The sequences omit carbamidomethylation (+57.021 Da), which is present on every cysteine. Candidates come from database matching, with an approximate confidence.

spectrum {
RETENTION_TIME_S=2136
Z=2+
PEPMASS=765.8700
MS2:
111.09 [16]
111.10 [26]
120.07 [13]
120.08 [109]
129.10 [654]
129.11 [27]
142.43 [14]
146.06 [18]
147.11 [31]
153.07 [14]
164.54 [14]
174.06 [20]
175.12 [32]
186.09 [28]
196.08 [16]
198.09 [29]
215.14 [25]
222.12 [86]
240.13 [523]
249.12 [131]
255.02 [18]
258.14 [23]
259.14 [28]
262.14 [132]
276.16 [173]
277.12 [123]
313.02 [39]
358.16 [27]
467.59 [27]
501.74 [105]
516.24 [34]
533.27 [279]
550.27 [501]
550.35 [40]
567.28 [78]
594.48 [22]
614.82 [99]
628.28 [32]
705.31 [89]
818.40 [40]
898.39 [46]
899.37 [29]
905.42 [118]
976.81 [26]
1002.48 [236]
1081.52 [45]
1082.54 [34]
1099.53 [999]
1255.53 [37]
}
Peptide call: [Carbamyl]-MEKPPSLGDQETR
ID confidence: highly likely
Cleavages seen: 8 of 12; Species: Homo sapiens; Stretches of unproven order: M1-K3, G8-D9, Q10-E11
Explained peaks: 175.12 y1, 240.13 int. EK-H2O, 258.14 int. EK, 259.14 y2-NH3, 276.16 y2, 501.74 y9²⁺, 516.24 y4-NH3, 533.27 y4, 550.27 y10²⁺, 567.28 int. PPSLGD, 628.28 b11²⁺, 705.31 y6, 818.40 y7, 905.42 y8, 1002.48 y9, 1081.52 y10-H2O, 1099.53 y10

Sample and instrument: Species sampled: Homo sapiens. For these spectra the fragmentation method was HCD.